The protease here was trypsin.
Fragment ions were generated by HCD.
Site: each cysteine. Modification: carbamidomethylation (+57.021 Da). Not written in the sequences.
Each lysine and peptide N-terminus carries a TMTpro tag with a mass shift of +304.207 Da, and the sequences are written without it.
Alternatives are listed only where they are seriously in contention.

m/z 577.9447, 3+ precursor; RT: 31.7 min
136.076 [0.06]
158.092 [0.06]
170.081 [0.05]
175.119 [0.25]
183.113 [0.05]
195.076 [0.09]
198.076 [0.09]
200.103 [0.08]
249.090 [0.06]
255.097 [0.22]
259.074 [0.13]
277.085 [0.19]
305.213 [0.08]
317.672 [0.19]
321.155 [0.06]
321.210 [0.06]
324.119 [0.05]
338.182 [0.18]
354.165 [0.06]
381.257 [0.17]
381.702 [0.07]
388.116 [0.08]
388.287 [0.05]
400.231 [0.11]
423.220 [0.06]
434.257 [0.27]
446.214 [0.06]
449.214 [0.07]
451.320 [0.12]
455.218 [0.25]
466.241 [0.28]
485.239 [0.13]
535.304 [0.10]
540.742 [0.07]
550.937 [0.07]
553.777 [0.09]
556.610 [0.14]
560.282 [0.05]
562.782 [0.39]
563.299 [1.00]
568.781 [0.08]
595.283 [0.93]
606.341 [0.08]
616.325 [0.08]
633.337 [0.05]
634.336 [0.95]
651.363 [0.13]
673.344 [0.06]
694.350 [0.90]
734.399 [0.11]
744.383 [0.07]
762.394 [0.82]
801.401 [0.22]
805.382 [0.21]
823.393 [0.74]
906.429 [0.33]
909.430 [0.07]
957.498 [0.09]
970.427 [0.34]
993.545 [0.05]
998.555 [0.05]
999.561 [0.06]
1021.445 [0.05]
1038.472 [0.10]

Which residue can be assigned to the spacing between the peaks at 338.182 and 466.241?
Delta = 128.059; match: glutamine (Q) (residue mass 128.059).

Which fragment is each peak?
563.299 [b_2] | 634.336 [b_3] | 595.283 [y_4] | 694.350 [y_5] | 762.394 [b_4] | 823.393 [y_6] | 970.427 [y_7] | 906.429 [y_7-CH4SO] | 466.241 [y_3] | 434.257 [b_1] | 175.119 [y_1] | 805.382 [y_6-H2O] | 277.085 [int M[Oxidation]E] | 338.182 [y_2] | 556.610 [prec-CH4SO³⁺] | 259.074 [int M[Oxidation]E-H2O] | 734.399 [a_4] | 535.304 [a_2] | 1038.472 [b_6] | 200.103 [int AQ] | 606.341 [a_3] | 305.213 [whole tag] | 616.325 [b_3-H2O] | 449.214 [y_3-NH3] | 909.430 [b_5] | 744.383 [b_4-H2O] | 540.742 [y_8-H2O²⁺] | 321.155 [y_2-NH3] | 136.076 [imm. Y] | 158.092 [y_1-NH3] | 249.090 [int M[Oxidation]E-CO] | 1021.445 [b_6-NH3]

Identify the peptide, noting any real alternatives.
EEAQM[Oxidation]EVEQYR (confidence 0.99)

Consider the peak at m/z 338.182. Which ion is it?
m/z 338.182 is assigned as y_2, that is, the last 2 residues (YR), charge 1+.

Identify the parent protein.
V-type proton ATPase subunit G 2 (Atp6v1g2, Q9WTT4), residues 38 to 48.